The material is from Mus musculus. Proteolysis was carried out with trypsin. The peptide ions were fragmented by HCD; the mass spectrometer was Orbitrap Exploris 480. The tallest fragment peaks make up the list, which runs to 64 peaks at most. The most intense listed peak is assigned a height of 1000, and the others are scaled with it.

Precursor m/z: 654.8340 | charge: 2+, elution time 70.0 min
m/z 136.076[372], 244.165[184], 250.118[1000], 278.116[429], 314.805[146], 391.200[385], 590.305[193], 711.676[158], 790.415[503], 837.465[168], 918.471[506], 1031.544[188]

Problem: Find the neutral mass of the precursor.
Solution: Neutral mass: 1307.653 Da; formula: (m/z − 1.00728) × 2.

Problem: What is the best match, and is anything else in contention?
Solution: NYIQSLAQM[Oxidation]PK
Match confidence: 0.99
Close rivals: none found

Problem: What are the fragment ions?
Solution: 244.165 = y2, 590.305 = y5, 1031.544 = y9, 278.116 = b2, 391.200 = b3, 790.415 = b7, 918.471 = b8, 250.118 = a2, 136.076 = immonium Y